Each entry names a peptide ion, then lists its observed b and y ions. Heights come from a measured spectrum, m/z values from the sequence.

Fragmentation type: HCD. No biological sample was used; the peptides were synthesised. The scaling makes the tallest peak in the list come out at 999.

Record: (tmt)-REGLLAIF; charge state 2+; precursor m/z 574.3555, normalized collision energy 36
166.086 140 y(1)
279.170 90 y(2)
343.213 60 b(4)++
386.271 60 b(1)
399.755 370 b(5)++
435.274 999 b(6)++
491.816 280 b(7)++
515.314 10 b(2)
572.335 20 b(3)
685.419 80 b(4)
798.503 260 b(5)
869.541 769 b(6)
982.625 70 b(7)

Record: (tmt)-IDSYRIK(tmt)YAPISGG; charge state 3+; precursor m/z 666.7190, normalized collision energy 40
133.061 569 y(2)
220.093 500 y(3)
333.177 60 y(4)
343.254 330 b(1)
430.230 370 y(5)
432.742 240 b(5)++
458.281 999 b(2)
489.285 40 b(6)++
501.267 60 y(6)
545.313 390 b(3)
645.890 70 y(10)++
667.913 150 b(7)++
708.377 180 b(4)
727.422 140 y(11)++
749.445 270 b(8)++
770.938 569 y(12)++
784.964 360 b(9)++
828.451 100 y(13)++
833.490 160 b(10)++
864.478 40 b(5)
890.032 70 b(11)++
977.562 60 b(6)
1021.588 40 y(8)
1134.672 30 y(9)

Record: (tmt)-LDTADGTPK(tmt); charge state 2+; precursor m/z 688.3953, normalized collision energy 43
316.202 90 y(4)++
343.254 220 b(1)
376.276 160 y(1)
458.281 599 b(2)
473.328 999 y(2)
559.329 150 b(3)
574.376 50 y(3)
630.366 110 b(4)
631.398 280 y(4)
745.393 420 b(5)
802.414 130 b(6)
817.462 40 y(6)
903.462 100 b(7)
918.509 70 y(7)
1033.536 50 y(8)

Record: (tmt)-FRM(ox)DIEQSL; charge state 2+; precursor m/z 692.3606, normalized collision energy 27
219.134 200 y(2)
398.205 799 b(4)++
519.268 599 b(6)++
583.297 999 b(7)++
626.813 799 b(8)++

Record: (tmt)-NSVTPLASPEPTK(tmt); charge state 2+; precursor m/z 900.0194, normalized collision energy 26
344.213 130 b(1)
376.276 170 y(1)
431.245 190 b(2)
477.323 20 y(2)
530.314 490 b(3)
574.376 769 y(3)
584.842 50 y(9)++
631.361 999 b(4)
635.366 50 y(10)++
703.419 30 y(4)
800.472 559 y(5)
841.498 210 b(6)
887.504 440 y(6)
912.535 410 b(7)
958.541 220 y(7)
999.567 410 b(8)
1071.625 40 y(8)
1168.677 779 y(9)
1225.663 360 b(10)
1269.725 320 y(10)
1368.794 60 y(11)
1423.763 50 b(12)
1455.826 60 y(12)

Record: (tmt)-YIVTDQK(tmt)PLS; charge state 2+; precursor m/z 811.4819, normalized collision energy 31
316.187 50 y(3)
393.234 360 b(1)
506.318 340 b(2)
605.386 240 b(3)
653.892 999 b(7)++
673.445 120 y(4)
702.419 120 b(8)++
706.434 100 b(4)
758.961 460 b(9)++
801.503 599 y(5)
821.461 759 b(5)
916.530 110 y(6)
949.519 120 b(6)
1017.578 300 y(7)
1116.646 340 y(8)
1229.730 260 y(9)
1306.777 80 b(7)

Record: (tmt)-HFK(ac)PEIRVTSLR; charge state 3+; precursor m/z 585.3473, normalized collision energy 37
175.119 759 y(1)
288.203 60 y(2)
342.705 220 b(3)++
367.229 420 b(1)
422.772 999 y(7)++
455.753 50 b(5)++
476.283 120 y(4)
514.298 210 b(2)
535.819 130 y(9)++
575.351 260 y(5)
590.345 120 b(7)++
620.872 110 y(10)++
684.403 450 b(3)
690.404 60 b(9)++
694.406 360 y(11)++
733.919 240 b(10)++
790.462 310 b(11)++
910.498 180 b(5)

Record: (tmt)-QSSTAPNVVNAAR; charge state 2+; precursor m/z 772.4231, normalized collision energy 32
175.119 539 y(1)
246.156 50 y(2)
317.193 80 y(3)
358.229 819 b(1)
431.236 130 y(4)
445.261 310 b(2)
530.305 120 y(5)
532.293 220 b(3)
629.373 70 y(6)
633.341 380 b(4)
704.378 909 b(5)
743.416 60 y(7)
840.469 729 y(8)
911.506 300 y(9)
915.473 330 b(7)
1012.553 270 y(10)
1014.542 320 b(8)
1099.585 380 y(11)
1113.610 270 b(9)
1186.617 999 y(12)
1227.653 100 b(10)
1298.690 120 b(11)
1369.727 240 b(12)

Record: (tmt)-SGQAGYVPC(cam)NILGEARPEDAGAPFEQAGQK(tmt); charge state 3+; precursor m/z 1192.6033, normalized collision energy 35
317.202 160 b(1)
374.224 100 b(2)
376.276 360 y(1)
502.282 300 b(3)
504.334 120 y(2)
561.356 350 y(3)
567.311 30 y(8)++
573.319 230 b(4)
630.341 320 b(5)
631.341 80 y(10)++
632.393 270 y(4)
760.451 180 y(5)
793.404 949 b(6)
837.420 20 y(14)++
889.494 90 y(6)
892.473 999 b(7)
915.471 30 y(15)++
950.989 210 y(16)++
951.988 160 b(16)++
1036.562 50 y(7)
1044.021 50 y(18)++
1065.036 50 b(18)++
1100.563 50 y(19)++
1122.549 350 b(19)++
1133.615 340 y(8)
1149.556 40 b(9)
1157.105 40 y(20)++
1158.068 20 b(20)++
1186.579 100 b(21)++
1204.652 50 y(9)
1222.097 90 b(22)++
1261.674 90 y(10)
1263.599 80 b(10)
1332.711 410 y(11)
1342.669 340 y(23)++
1344.158 100 b(24)++
1376.683 60 b(11)
1392.203 60 y(24)++
1408.679 40 b(25)++
1447.738 60 y(12)
1472.708 40 b(26)++
1473.734 70 y(25)++
1489.767 50 b(12)
1502.245 70 y(26)++
1537.764 60 y(27)++
1546.789 20 b(13)
1601.793 50 y(28)++
1630.304 20 y(29)++
1675.831 80 b(14)
1746.868 30 b(15)
1900.971 20 y(16)
1902.969 20 b(16)

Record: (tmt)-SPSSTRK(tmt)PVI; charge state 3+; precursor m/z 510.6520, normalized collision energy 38
132.102 67 y(1)
231.170 166 y(2)
317.202 633 b(1)
328.223 333 y(3)
421.295 33 y(5)++
423.238 400 b(6)++
471.819 100 y(6)++
501.287 300 b(3)
515.335 33 y(7)++
558.851 100 y(8)++
588.319 200 b(4)
607.377 999 y(9)++
650.393 33 b(8)++
685.481 233 y(4)
845.468 67 b(6)